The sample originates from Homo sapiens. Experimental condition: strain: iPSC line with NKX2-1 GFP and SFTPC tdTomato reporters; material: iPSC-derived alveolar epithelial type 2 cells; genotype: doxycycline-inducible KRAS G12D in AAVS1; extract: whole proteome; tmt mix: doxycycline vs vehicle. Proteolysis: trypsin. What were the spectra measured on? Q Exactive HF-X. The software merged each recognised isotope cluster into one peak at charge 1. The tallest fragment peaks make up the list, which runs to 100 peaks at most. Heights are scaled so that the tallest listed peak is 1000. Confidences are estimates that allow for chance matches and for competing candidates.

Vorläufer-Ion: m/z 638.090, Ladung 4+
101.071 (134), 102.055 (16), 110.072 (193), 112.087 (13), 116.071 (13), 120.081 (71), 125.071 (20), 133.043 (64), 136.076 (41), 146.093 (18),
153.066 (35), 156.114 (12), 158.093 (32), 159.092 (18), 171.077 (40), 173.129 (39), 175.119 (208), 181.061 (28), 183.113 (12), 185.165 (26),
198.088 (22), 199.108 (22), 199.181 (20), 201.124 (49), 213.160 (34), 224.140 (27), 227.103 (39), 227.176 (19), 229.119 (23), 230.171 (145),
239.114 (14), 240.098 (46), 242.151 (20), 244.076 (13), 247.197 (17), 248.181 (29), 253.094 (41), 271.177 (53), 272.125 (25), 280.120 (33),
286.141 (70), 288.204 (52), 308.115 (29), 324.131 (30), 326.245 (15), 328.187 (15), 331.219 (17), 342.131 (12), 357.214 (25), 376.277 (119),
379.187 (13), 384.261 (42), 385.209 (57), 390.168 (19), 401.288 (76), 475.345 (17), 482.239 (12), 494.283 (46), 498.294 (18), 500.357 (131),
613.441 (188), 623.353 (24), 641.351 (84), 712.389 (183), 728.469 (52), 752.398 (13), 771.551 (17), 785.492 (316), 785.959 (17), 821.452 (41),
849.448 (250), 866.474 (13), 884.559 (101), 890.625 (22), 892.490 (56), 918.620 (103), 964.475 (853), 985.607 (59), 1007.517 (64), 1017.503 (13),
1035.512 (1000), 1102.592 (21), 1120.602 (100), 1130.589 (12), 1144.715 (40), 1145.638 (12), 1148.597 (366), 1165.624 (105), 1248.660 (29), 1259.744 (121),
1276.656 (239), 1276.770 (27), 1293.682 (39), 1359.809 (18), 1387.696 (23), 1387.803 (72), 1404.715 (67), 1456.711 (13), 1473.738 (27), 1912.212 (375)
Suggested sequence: [TMT6plex]-TYFAHDALQQC[Carbamidomethyl]TVGDIVLLR - 99%
Mods: a TMT 6/10/11-plex tag on the N-terminus and carbamidomethylation on C11; Chemical formula: C111[13C]4H182N29[15N]O33S; Theoretical neutral mass: 2548.3311 Da; Protein match: Small ribosomal subunit protein uS17m (MRPS17, Q9Y2R5); Position in protein: 48-67; Measured neutral mass: 2548.331 Da
Peak labels:
175.119	y1 +R
288.204	y2 +L
401.288	y3 +L
500.357	y4 +V
613.441	y5 +I
728.469	y6 +D
785.492	y7 +G
884.559	y8 +V
985.607	y9 +T
1145.638	y10 +C[Carbamidomethyl]
331.219	b1 +[TMT6plex]-T
494.283	b2 +Y
641.351	b3 +F
712.389	b4 +A
849.448	b5 +H
964.475	b6 +D
1035.512	b7 +A
1148.597	b8 +L
1276.656	b9 +Q
1404.715	b10 +Q
158.093	y1-NH3
271.177	y2-NH3
384.261	y3-NH3
1017.503	b7-H2O
1130.589	b8-H2O
1387.696	b10-NH3
821.452	a5
1007.517	a7
1120.602	a8
1248.660	a9
173.129	int TV-CO
183.113	int TV-H2O
185.165	int IV-CO
199.181	int LL-CO
201.124	int TV
213.160	int IV
227.176	int LL
229.119	int DI
242.151	int LQ
253.094	int HD
272.125	int VGD
286.141	int GDI
324.131	int AHD
326.245	int IVL
328.187	int DIV
385.209	int VGDI
101.071	immonium Q
110.072	immonium H
112.087	immonium R-NH3
120.081	immonium F
133.043	immonium C(cam)
136.076	immonium Y
230.171	cleaved tag